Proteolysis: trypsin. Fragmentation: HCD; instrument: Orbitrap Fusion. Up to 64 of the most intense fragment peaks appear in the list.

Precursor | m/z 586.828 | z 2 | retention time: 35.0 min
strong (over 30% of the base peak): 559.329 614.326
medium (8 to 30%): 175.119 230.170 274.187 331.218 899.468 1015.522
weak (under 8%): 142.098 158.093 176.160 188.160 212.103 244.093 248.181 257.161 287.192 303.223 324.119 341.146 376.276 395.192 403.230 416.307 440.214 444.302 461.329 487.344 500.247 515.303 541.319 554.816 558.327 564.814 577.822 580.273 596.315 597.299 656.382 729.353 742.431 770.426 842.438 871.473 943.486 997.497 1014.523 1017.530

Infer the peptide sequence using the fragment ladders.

Converting the precursor at m/z 586.828 (2+) to neutral mass gives 1171.641 Da.

y ladder from the C-terminus, baseline water + proton = 19.018:
y1 175.119: +156.101 = R
y2 274.187: +99.068 = V
y3 403.230: +129.043 = E
y5 614.326: +211.096 = a gap (could be N + P, in either order)
y6 729.353: +115.027 = D
y7 842.438: +113.085 = L/I
From the end of the y ladder to the whole peptide (MH+): 330.21 = T with the terminal +229.16

b series, read from the N-terminus, beginning at a proton (1.007):
b1 331.218: +330.211 = T with the terminal +229.16
b2 444.302: +113.084 = L/I
b3 559.329: +115.027 = D
b4 656.382: +97.053 = P
b5 770.426: +114.044 = N
b6 899.468: +129.042 = E
Interval from the last b ion to the full peptide (MH+ less H2O): 255.17 = a gap (could be R + V, in either order)

The spectrum matches (+229.16)-TLDPNEVR, whose calculated mass is 1171.640 Da. The masses do not tell L from I, so that choice is not read from the ladders.

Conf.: 0.99
What each peak is:
614.326 y5
559.329 b3
274.187 y2
175.119 y1
230.170 tag ion
899.468 b6
331.218 b1
770.426 b5
444.302 b2
341.146 int PNE
597.299 y5-NH3
871.473 a6
212.103 int PN
303.223 a1
158.093 y1-NH3
257.161 y2-NH3
440.214 int LDPN
656.382 b4
842.438 y7
500.247 y4-NH3
416.307 a2
742.431 a5
596.315 y5-H2O
541.319 b3-H2O
729.353 y6
577.822 p-H2O++
403.230 y3
244.093 int NE